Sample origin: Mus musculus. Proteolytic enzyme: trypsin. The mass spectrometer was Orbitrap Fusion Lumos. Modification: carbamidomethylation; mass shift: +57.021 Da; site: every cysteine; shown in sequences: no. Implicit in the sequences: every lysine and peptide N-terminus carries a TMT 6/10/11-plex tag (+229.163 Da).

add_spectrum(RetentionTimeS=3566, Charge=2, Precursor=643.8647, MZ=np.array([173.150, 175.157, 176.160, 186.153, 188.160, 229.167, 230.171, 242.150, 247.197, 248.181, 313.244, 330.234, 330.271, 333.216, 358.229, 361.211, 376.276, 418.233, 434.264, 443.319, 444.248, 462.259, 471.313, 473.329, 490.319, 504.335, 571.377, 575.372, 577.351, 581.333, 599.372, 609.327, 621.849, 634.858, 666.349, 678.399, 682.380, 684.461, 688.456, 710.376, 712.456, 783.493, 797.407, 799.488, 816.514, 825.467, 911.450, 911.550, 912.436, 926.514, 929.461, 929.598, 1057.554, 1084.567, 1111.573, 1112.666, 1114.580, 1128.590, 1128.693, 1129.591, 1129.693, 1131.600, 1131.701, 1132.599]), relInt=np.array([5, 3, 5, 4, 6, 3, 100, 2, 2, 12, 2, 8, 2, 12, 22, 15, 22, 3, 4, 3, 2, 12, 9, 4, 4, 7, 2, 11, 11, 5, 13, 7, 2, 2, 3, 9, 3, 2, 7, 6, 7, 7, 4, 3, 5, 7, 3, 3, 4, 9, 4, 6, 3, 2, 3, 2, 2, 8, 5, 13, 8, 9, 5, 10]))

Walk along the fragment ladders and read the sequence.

The precursor ion at m/z 643.8647 carries charge 2+, so its neutral mass is 1285.715 Da.

y fragments, read from the C-terminus, starting with one water and one proton (19.018):
y1 376.276: +357.258 = K(+229.16)
y2 490.319: +114.043 = N
y3 577.351: +87.032 = S
y4 678.399: +101.048 = T
y5 825.467: +147.068 = F
y6 926.514: +101.047 = T
From the final y ion to the whole peptide (MH+): 360.21 = M with the terminal +229.16

Start at 1.007 (a proton) and follow the b series from the N-terminus:
b1 361.211: +360.204 = M with the terminal +229.16
b2 462.259: +101.048 = T
b3 609.327: +147.068 = F
b4 710.376: +101.049 = T
b5 797.407: +87.031 = S
b6 911.450: +114.043 = N
From the last b ion to the whole peptide (MH+ - H2O): 357.26 = K(+229.16)

The match is MTFTSNK (calculated mass 1285.711 Da).

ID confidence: 99%
Ion assignments: 376.276 y1; 490.319 y2; 577.351 y3; 678.399 y4; 825.467 y5; 926.514 y6; 361.211 b1; 462.259 b2; 609.327 b3; 710.376 b4; 797.407 b5; 911.450 b6; 444.248 b2-H2O; 333.216 a1; 434.264 a2; 581.333 a3; 682.380 a4; 634.858 parent-H2O++; 230.171 intact tag